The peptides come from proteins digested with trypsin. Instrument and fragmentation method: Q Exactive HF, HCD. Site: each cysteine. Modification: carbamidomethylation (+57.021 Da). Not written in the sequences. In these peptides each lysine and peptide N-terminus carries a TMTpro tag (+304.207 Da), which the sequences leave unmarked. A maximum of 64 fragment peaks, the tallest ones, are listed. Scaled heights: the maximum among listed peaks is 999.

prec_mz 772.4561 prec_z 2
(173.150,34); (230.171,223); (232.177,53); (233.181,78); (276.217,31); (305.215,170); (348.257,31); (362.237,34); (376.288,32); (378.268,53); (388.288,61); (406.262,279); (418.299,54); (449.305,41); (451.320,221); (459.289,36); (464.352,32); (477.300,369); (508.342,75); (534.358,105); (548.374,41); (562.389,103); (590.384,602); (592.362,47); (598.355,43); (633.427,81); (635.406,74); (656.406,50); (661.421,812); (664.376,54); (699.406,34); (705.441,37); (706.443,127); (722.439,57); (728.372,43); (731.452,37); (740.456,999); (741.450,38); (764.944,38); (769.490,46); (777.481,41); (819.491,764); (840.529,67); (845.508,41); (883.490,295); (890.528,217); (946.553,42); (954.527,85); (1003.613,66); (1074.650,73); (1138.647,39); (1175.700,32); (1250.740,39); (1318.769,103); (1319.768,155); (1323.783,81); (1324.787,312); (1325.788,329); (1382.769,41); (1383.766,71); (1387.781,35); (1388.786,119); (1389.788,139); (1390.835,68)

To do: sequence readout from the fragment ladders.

Precursor m/z 772.4561 at 2+ works out to 1542.898 Da neutral mass.

y series read C-terminus first; origin at water plus a proton (19.018):
y1 451.320: +432.302 = K(+304.21)
y2 598.355: +147.035 = M(+15.99)
y3 699.406: +101.051 = T
y5 883.490: +184.084 = tentatively P + S, order unknown
y6 954.527: +71.037 = A
y8 1138.647: +184.120 = tentatively A + L/I, order unknown
Step from the final y ion to the whole peptide (MH+): 405.26 = T with the terminal +304.21

b series | from N-terminus | start H+ (1.007):
b1 406.262: +405.255 = T with the terminal +304.21
b2 477.300: +71.038 = A
b3 590.384: +113.084 = L/I
b4 661.421: +71.037 = A
b6 845.508: +184.087 = tentatively P + S, order unknown
b7 946.553: +101.045 = T
Interval from the last b ion to the full peptide (MH+ less H2O): 579.34 = tentatively K(+304.21) + M(+15.99), order unknown

Putting the steps together: TALA{184.087}TM(ox)K. This is not a full sequence. I and L are not distinguished.

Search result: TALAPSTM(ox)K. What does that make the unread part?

- PS: calculated 184.085, observed 184.087
Peptide mass: 1542.894 Da (calculated).

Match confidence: 99%
Peak identities:
* 305.215 = cleaved tag
* 378.268 = a(1)
* 406.262 = b(1)
* 449.305 = a(2)
* 451.320 = y(1)
* 459.289 = b(2)-18
* 477.300 = b(2)
* 534.358 = y(2)-64
* 562.389 = a(3)
* 590.384 = b(3)
* 598.355 = y(2)
* 633.427 = a(4)
* 635.406 = y(3)-64
* 661.421 = b(4)
* 699.406 = y(3)
* 722.439 = y(4)-64
* 740.456 = prec-64^2
* 819.491 = y(5)-64
* 845.508 = b(6)
* 883.490 = y(5)
* 890.528 = y(6)-64
* 946.553 = b(7)
* 954.527 = y(6)
* 1003.613 = y(7)-64
* 1074.650 = y(8)-64
* 1138.647 = y(8)